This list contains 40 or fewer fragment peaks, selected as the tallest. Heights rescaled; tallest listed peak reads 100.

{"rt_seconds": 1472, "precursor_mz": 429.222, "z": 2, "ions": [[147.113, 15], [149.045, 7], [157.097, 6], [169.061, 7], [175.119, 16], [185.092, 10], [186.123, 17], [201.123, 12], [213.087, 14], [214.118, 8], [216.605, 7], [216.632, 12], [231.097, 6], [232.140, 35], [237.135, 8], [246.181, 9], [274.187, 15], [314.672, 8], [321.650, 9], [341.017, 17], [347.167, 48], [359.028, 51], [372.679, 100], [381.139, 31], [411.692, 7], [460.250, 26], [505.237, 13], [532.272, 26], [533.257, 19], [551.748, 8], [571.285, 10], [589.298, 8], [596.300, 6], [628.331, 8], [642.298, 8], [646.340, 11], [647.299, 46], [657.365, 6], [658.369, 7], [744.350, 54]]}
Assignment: IPDEEVR, near certain
Molecular formula: C36H60N10O14 | Calculated mass: 856.4290 Da | Share of listed intensity explained: 35% | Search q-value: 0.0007 | Order not shown by the fragments: none
Interpreted peaks: [(175.119, "y1"), (274.187, "y2"), (532.272, "y4"), (647.299, "y5"), (744.350, "y6"), (372.679, "y6++")]

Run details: The biological source of the sample is Bos taurus. Conditions of this sample: material: testes parenchyma. Proteins were subjected to digestion with trypsin. Setup: Q Exactive, HCD.